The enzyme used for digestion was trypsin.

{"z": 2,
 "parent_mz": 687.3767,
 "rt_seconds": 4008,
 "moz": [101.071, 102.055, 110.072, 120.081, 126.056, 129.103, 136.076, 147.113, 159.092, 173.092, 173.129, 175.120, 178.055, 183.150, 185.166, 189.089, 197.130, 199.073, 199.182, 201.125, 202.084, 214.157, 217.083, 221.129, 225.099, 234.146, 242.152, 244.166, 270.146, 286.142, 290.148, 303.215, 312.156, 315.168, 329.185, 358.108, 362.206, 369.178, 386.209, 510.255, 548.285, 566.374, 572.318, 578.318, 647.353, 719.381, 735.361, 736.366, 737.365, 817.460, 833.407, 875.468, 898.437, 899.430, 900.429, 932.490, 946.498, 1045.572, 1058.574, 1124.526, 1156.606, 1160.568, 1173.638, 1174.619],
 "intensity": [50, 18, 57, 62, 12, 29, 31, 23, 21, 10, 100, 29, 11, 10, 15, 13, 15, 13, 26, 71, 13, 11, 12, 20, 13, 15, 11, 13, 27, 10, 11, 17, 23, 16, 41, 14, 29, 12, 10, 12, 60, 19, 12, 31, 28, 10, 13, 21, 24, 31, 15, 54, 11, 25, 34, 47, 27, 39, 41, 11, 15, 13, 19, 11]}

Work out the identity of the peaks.
y1 +R (175.12) | y2 +D (290.15) | y7 (875.47) | y8 +A (946.50) | y10 +NL (1173.64) | b2 +IS (201.13) | b3 +N (315.17) | y10-NH3 (1156.61) | y10-H2O^2+ (578.32) | a2 (173.13) | internal-SNLA (386.21) | Imm-F (120.08)

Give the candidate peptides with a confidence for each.
ISNLAPFLIDDR (98%)

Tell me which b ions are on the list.
b2 and b3.

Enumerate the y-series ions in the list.
y1, y2, y7, y8 and y10.